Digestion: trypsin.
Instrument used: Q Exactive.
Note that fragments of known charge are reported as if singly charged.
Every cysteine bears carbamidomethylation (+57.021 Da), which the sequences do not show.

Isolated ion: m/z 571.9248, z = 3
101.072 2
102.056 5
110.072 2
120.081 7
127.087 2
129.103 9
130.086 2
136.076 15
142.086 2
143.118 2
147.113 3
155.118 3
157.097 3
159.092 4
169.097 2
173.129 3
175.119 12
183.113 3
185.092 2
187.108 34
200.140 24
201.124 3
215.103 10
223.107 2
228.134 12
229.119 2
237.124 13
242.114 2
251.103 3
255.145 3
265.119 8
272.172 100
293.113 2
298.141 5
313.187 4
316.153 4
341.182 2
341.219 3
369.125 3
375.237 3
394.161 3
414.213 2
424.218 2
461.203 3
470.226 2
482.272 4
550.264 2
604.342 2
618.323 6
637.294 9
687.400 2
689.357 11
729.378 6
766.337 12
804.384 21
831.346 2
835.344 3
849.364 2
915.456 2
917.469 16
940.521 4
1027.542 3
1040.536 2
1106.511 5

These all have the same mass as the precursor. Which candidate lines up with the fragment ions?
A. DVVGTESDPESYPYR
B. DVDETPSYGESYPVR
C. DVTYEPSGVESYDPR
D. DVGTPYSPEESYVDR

Option C.

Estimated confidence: confident, 99%
Annotation:
ion	m/z
y1+	175.119
y2+	272.172
y4+	550.264
y5+	637.294
y6+	766.337
y10+	1106.511
b2+	215.103
b3+	316.153
b8+	849.364
y2-NH3+	255.145
b3-H2O+	298.141
b4-H2O+	461.203
b8-H2O+	831.346
a2+	187.108
int GV-CO	129.103
int GV	157.097
int VT-CO	173.129
int VT-H2O	183.113
int PS	185.092
int VT	201.124
int SY-CO	223.107
int VE	229.119
int TY-CO	237.124
int PSG	242.114
int SY	251.103
int TY	265.119
int YE	293.113
int PSGV	341.182
int TYE	394.161
int PSGVE	470.226
immonium E	102.056
immonium Y	136.076